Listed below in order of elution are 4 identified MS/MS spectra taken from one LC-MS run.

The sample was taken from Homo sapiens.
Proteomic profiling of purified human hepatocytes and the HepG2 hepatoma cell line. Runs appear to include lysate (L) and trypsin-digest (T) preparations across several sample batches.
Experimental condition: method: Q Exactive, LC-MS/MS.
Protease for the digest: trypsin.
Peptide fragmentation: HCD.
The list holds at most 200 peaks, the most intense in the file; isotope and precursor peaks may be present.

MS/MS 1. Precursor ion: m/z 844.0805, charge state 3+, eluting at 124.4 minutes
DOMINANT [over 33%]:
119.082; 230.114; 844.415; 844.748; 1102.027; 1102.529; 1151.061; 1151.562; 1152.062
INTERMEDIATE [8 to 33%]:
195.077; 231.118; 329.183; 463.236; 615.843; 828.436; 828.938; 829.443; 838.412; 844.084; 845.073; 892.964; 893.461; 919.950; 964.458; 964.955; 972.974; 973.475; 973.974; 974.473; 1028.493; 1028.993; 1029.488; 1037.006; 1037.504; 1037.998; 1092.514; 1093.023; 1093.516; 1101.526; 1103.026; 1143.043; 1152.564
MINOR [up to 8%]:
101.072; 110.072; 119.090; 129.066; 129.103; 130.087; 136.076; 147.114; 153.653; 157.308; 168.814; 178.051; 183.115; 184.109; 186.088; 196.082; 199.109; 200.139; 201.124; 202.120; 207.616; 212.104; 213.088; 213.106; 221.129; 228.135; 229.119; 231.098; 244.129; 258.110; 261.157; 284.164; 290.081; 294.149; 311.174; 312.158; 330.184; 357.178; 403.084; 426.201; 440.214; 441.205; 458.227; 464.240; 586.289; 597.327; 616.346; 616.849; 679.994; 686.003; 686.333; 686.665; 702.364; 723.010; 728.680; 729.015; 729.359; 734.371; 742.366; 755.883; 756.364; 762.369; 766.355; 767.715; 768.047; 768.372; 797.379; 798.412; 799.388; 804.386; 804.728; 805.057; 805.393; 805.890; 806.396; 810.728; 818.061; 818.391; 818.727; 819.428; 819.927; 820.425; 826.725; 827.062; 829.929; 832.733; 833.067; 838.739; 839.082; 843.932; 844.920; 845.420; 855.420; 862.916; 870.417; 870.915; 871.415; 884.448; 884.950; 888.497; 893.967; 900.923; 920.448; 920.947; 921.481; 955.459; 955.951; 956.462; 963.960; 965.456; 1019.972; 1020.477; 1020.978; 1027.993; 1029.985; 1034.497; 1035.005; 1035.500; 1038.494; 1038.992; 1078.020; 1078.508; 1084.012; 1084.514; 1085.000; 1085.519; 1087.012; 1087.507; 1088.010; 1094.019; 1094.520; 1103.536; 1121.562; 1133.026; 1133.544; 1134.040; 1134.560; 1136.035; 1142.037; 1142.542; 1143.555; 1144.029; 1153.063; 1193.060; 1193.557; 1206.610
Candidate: TQVEQC[Carbamidomethyl]EPVNDAVRRAVDAMNK
How sure: probable
Close rivals: none close
Molecular formula: C102H172N34O37S2; Theoretical neutral mass: 2529.2064 Da; Taxon: Homo sapiens; Observed mass: 2529.220 Da
Assigned peaks: 101.072 = imm. Q; 129.103 = y1-H2O; 130.087 = y1-NH3; 147.114 = y1; 200.139 = internal QV-CO; 201.124 = internal VE-CO; 202.120 = a2; 212.104 = b2-H2O; 213.088 = b2-NH3; 213.106 = b2-H2O isotope; 228.135 = internal QV; 229.119 = internal VE; 230.114 = b2; 231.118 = b2 isotope; 244.129 = y2-NH3; 258.110 = internal EQ; 261.157 = y2; 290.081 = internal C[Carbamidomethyl]E; 311.174 = b3-H2O; 312.158 = b3-NH3; 329.183 = b3; 330.184 = b3 isotope; 357.178 = internal QVE; 426.201 = internal PVND; 440.214 = b4-H2O; 458.227 = b4; 463.236 = y4; 464.240 = y4 isotope; 586.289 = b5; 615.843 = y11++; 616.346 = y11++ isotope; 616.849 = y11++ 2nd isotope; 819.428 = y15-H2O++; 819.927 = y15-NH3++; 828.436 = y15++; 828.938 = y15++ isotope; 829.443 = y15++ 2nd isotope; 844.084 = p+++; 844.415 = p+++ isotope; 844.748 = p+++ 2nd isotope; 884.448 = y16-NH3++; 884.950 = y16-NH3++ isotope; 892.964 = y16++; 893.461 = y16++ isotope; 893.967 = y16++ 2nd isotope; 964.458 = y17-NH3++; 964.955 = y17-NH3++ isotope; 965.456 = y17-NH3++ 2nd isotope; 972.974 = y17++; 973.475 = y17++ isotope; 973.974 = y17++ 2nd isotope; 974.473 = y17++ 3rd isotope; 1027.993 = y18-H2O++; 1028.493 = y18-NH3++; 1028.993 = y18-NH3++ isotope; 1029.488 = y18-NH3++ 2nd isotope; 1029.985 = y18-NH3++ 3rd isotope; 1034.497 = b18++; 1035.005 = b18++ isotope; 1035.500 = b18++ 2nd isotope; 1037.006 = y18++; 1037.504 = y18++ isotope; 1037.998 = y18++ 2nd isotope; 1038.494 = y18++ 3rd isotope; 1092.514 = y19-H2O++; 1093.023 = y19-NH3++; 1093.516 = y19-NH3++ isotope; 1094.019 = y19-NH3++ 2nd isotope; 1094.520 = y19-NH3++ 3rd isotope; 1101.526 = y19++; 1102.027 = y19++ isotope; 1102.529 = y19++ 2nd isotope; 1103.026 = y19++ 3rd isotope; 1142.542 = y20-NH3++; 1143.043 = y20-NH3++ isotope; 1151.061 = y20++; 1151.562 = y20++ isotope; 1152.062 = y20++ 2nd isotope; 1152.564 = y20++ 3rd isotope

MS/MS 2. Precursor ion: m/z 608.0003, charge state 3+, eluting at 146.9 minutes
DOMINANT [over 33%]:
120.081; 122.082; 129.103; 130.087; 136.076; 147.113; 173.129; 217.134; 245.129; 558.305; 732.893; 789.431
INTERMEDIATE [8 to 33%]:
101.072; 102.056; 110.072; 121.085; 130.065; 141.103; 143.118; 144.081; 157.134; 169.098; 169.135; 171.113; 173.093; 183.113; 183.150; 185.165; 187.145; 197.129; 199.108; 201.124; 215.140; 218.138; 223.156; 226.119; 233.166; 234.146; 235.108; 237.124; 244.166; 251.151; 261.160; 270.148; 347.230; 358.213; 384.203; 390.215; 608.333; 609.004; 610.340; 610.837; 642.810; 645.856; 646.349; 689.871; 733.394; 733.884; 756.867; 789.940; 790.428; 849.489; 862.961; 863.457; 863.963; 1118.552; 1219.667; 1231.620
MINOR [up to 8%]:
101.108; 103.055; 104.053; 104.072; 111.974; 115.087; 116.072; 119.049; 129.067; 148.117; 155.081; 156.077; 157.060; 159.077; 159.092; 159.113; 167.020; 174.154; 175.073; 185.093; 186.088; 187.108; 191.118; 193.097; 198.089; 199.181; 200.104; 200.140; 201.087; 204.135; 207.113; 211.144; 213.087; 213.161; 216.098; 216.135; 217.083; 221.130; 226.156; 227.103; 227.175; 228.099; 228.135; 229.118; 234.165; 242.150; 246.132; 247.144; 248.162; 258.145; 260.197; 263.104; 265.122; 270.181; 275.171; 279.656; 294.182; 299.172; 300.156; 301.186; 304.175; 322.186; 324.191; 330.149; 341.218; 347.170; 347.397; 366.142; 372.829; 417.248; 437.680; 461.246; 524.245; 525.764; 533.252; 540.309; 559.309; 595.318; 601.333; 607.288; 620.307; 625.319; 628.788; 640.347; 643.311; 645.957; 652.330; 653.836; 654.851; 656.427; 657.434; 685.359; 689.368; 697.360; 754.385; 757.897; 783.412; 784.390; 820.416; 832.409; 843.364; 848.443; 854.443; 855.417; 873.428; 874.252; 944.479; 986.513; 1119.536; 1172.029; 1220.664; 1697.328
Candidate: PFLSSAPEVRIYDLSK
How sure: secure
Close rivals: none close
Molecular formula: C84H132N20O25; Theoretical neutral mass: 1820.9672 Da; Taxon: Homo sapiens; Observed mass: 1820.979 Da
Assigned peaks: 101.108 = imm. K; 102.056 = imm. E; 120.081 = imm. F; 121.085 = imm. F isotope; 129.103 = y1-H2O; 130.087 = y1-NH3; 136.076 = imm. Y; 141.103 = internal AP-CO; 147.113 = y1; 148.117 = y1 isotope; 157.060 = internal SS-H2O; 159.077 = internal SA; 169.098 = internal AP; 173.129 = internal LS-CO; 175.073 = internal SS; 183.113 = internal LS-H2O; 199.108 = internal PE-CO; 201.124 = internal LS; 216.135 = y2-H2O; 217.134 = a2; 218.138 = a2 isotope; 227.103 = internal PE; 229.118 = internal EV; 233.166 = internal FL-CO; 234.146 = y2; 245.129 = b2; 246.132 = b2 isotope; 261.160 = internal FL; 347.230 = y3; 358.213 = b3; 601.333 = y10-H2O++; 610.340 = y10++; 610.837 = y10++ isotope; 625.319 = y5; 645.856 = y11++; 689.368 = y12++; 732.893 = y13++; 733.394 = y13++ isotope; 789.431 = y14++; 854.443 = y15-NH3++; 862.961 = y15++; 863.457 = y15++ isotope; 863.963 = y15++ 2nd isotope; 1219.667 = y10; 1220.664 = y10 isotope

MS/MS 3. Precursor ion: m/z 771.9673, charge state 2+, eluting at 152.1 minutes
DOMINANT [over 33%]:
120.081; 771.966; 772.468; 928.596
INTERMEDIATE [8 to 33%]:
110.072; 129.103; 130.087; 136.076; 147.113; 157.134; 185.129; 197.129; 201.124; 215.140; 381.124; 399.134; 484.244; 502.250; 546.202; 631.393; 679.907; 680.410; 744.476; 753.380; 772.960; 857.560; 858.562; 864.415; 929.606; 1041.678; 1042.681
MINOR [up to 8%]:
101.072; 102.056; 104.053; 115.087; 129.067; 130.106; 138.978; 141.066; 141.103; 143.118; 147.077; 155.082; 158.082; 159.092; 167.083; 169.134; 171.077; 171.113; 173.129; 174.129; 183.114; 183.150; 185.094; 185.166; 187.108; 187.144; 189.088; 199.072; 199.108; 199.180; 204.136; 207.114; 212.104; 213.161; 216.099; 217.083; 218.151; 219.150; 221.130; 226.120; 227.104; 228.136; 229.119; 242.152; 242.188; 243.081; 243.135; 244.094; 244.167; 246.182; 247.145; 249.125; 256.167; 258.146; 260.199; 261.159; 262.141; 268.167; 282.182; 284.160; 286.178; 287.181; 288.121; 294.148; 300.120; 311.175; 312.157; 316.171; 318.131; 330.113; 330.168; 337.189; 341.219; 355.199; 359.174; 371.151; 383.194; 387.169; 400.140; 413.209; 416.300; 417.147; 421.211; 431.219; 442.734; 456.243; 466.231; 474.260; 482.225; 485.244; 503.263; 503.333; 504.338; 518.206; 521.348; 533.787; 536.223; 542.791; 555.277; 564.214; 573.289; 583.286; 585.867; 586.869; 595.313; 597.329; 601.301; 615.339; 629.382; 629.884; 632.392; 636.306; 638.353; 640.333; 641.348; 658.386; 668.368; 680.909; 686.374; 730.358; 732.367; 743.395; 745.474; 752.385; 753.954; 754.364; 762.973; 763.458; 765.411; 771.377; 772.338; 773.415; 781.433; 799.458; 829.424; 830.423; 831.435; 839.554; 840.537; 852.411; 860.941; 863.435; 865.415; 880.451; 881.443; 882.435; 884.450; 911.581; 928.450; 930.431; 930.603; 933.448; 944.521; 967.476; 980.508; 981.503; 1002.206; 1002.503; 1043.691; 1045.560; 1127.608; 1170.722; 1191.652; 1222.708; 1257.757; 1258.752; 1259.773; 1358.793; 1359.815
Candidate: ALTSEIALLQSRLK
How sure: secure
Close rivals: none close
Molecular formula: C68H123N19O21; Theoretical neutral mass: 1541.9141 Da; Taxon: Homo sapiens; Observed mass: 1541.920 Da
Assigned peaks: 101.072 = imm. Q; 102.056 = imm. E; 129.103 = y1-H2O; 130.087 = y1-NH3; 130.106 = y1-H2O isotope; 147.113 = y1; 157.134 = a2; 171.077 = internal TS-H2O; 185.129 = b2; 187.144 = internal LT-CO; 189.088 = internal TS; 197.129 = internal LT-H2O; 199.072 = internal SE-H2O; 215.140 = internal LT; 216.099 = internal QS; 217.083 = internal SE; 242.152 = internal LQ; 242.188 = y2-H2O; 243.135 = internal EI; 260.199 = y2; 268.167 = b3-H2O; 286.178 = b3; 287.181 = b3 isotope; 300.120 = internal TSE-H2O; 312.157 = internal SEI-H2O; 318.131 = internal TSE; 330.168 = internal SEI; 355.199 = b4-H2O; 416.300 = y3; 431.219 = internal LTSE; 474.260 = a5; 484.244 = b5-H2O; 485.244 = b5-H2O isotope; 502.250 = b5; 503.333 = y4; 504.338 = y4 isotope; 521.348 = y9++; 585.867 = y10++; 597.329 = b6-H2O; 615.339 = b6; 629.382 = y11++; 629.884 = y11++ isotope; 631.393 = y5; 632.392 = y5 isotope; 668.368 = b7-H2O; 679.907 = y12++; 680.410 = y12++ isotope; 680.909 = y12++ 2nd isotope; 686.374 = b7; 744.476 = y6; 745.474 = y6 isotope; 763.458 = p-NH3++; 771.966 = p++; 772.468 = p++ isotope; 799.458 = b8; 839.554 = y7-H2O; 840.537 = y7-NH3; 857.560 = y7; 858.562 = y7 isotope; 928.596 = y8; 929.606 = y8 isotope; 930.603 = y8 2nd isotope; 1041.678 = y9; 1042.681 = y9 isotope; 1043.691 = y9 2nd isotope; 1170.722 = y10; 1257.757 = y11; 1258.752 = y11 isotope; 1358.793 = y12

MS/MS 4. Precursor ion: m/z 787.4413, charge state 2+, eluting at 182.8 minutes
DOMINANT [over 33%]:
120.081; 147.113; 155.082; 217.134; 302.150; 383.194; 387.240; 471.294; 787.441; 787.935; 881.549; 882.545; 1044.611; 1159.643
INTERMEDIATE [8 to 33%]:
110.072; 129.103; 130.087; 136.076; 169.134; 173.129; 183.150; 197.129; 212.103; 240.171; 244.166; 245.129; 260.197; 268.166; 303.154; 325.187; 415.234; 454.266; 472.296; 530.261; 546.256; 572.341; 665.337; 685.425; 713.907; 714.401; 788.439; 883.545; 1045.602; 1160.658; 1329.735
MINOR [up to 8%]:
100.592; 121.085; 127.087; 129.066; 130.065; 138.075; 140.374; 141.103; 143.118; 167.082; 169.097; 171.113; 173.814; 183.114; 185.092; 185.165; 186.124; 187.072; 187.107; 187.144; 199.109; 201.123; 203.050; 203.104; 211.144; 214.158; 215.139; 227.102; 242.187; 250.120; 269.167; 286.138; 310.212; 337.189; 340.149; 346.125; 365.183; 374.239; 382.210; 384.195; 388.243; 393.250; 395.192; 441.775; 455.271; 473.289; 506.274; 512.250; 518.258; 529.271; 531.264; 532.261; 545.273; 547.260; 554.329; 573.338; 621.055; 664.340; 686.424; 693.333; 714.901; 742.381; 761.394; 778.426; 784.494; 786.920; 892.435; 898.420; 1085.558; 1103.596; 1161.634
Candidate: FPGIN[Deamidated]YPVLTPNLK
How sure: secure
Close rivals: none close
Molecular formula: C76H116N16O20; Theoretical neutral mass: 1572.8552 Da; Taxon: Homo sapiens; Observed mass: 1572.868 Da
Assigned peaks: 120.081 = imm. F; 121.085 = imm. F isotope; 127.087 = internal PG-CO; 129.103 = y1-H2O; 130.087 = y1-NH3; 136.076 = imm. Y; 143.118 = internal GI-CO; 147.113 = y1; 155.082 = internal PG; 169.134 = internal PV-CO; 171.113 = internal GI; 187.144 = internal LT-CO; 197.129 = internal PV; 199.109 = internal TP; 212.103 = internal PN; 215.139 = internal LT; 217.134 = a2; 242.187 = y2-H2O; 245.129 = b2; 260.197 = y2; 268.166 = internal PGI; 269.167 = internal PGI isotope; 286.138 = internal GIN[Deamidated]; 302.150 = b3; 303.154 = b3 isotope; 310.212 = internal PVL; 325.187 = internal PNL; 374.239 = y3; 383.194 = internal PGIN[Deamidated]; 384.195 = internal PGIN[Deamidated] isotope; 387.240 = a4; 388.243 = a4 isotope; 415.234 = b4; 454.266 = y4-NH3; 455.271 = y4-NH3 isotope; 471.294 = y4; 472.296 = y4 isotope; 512.250 = b5-H2O; 530.261 = b5; 531.264 = b5 isotope; 546.256 = internal PGIN[Deamidated]Y; 547.260 = internal PGIN[Deamidated]Y isotope; 554.329 = y5-H2O; 572.341 = y5; 685.425 = y6; 686.424 = y6 isotope; 693.333 = b6; 713.907 = y13++; 778.426 = p-H2O++; 784.494 = y7; 787.441 = p++; 881.549 = y8; 882.545 = y8 isotope; 883.545 = y8 2nd isotope; 1044.611 = y9; 1085.558 = b10-H2O; 1159.643 = y10; 1329.735 = y12